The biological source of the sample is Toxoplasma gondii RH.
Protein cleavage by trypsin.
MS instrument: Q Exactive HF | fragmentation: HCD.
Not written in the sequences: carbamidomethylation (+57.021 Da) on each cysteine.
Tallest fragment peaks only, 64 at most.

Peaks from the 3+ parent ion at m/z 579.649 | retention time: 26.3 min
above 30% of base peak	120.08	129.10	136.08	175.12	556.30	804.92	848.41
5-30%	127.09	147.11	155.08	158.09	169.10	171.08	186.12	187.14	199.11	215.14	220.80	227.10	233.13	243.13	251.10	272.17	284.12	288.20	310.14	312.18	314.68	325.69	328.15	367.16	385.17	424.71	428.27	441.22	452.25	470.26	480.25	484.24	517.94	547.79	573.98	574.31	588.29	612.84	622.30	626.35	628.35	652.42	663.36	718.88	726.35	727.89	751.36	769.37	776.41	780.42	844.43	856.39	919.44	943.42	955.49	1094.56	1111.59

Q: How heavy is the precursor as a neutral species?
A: That works out to 1735.925 Da: (m/z − 1.00728) × 3.

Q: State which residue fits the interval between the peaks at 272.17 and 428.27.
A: The gap comes to 156.10. The residue that fits is arginine (R), residue mass 156.10.

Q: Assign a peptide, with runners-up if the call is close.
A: KGPETIPGLTDAERPR
Posterior probability: 99%

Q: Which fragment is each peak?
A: 175.12 y(1)+, 272.17 y(2)+, 428.27 y(3)+, 628.35 y(5)+, 314.68 y(5)++, 844.43 y(7)+, 1111.59 y(10)+, 556.30 y(10)++, 612.84 y(11)++, 663.36 y(12)++, 727.89 y(13)++, 776.41 y(14)++, 517.94 y(14)+++, 804.92 y(15)++, 186.12 b(2)+, 626.35 b(6)+, 780.42 b(8)+, 158.09 y(1)-NH3+, 726.35 y(6)-NH3+, 1094.56 y(10)-NH3+, 547.79 y(10)-NH3++, 718.88 y(13)-H2O++, 169.10 b(2)-NH3+, 573.98 prec-NH3+++, 127.09 internal GP-CO, 155.08 internal GP, 187.14 internal TI-CO, 199.11 internal PE-CO, 215.14 internal TI, 227.10 internal PE, 284.12 internal GPE, 310.14 internal PET-H2O, 328.15 internal PET, 385.17 internal GPET, 484.24 internal PGLTD, 574.31 prec-NH3+++ iso1